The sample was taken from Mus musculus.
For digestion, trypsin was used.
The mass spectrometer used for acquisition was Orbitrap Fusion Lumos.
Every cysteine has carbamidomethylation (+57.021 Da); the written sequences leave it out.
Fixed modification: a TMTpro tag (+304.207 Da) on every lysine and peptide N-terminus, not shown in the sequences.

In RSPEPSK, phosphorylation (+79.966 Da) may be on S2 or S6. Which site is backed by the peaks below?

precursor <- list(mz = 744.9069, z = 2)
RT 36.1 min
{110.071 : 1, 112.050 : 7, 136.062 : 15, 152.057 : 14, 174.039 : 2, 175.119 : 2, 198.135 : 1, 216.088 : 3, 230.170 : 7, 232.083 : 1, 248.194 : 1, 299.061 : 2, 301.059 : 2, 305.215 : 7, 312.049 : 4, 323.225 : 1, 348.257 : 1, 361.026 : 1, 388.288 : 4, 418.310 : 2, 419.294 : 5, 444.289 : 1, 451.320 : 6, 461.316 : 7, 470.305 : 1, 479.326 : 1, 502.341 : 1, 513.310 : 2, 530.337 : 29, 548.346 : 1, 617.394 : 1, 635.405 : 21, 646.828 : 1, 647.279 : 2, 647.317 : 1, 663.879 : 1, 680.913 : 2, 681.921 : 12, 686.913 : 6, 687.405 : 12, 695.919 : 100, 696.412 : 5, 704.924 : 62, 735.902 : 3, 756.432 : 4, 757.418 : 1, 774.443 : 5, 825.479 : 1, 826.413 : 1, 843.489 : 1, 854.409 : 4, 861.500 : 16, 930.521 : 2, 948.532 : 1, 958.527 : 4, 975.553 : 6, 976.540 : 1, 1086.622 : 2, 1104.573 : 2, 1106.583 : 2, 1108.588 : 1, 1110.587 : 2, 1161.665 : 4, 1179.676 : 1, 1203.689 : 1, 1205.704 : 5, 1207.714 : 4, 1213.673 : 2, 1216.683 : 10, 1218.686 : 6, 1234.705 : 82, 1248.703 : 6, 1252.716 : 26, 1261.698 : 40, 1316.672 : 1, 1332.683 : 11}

The assignment to S2 agrees with y3 at 635.405, b4 at 854.409 and y5 at 861.500, while the assignment to S6 does not. The peptide is RS(ph)PEPSK; the site is S2.

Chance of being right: 0.95
Peak labels: {"p-H3PO4++": 695.919, "b2-H3PO4": 530.337, "y3": 635.405, "y5": 861.500, "intact tag": 305.215, "b1": 461.316, "y1": 451.320, "b4": 854.409, "b4-H3PO4": 756.432, "p-H2O++": 735.902, "y6-H3PO4": 930.521, "y3-H2O": 617.394, "y5-H2O": 843.489, "a4": 826.413}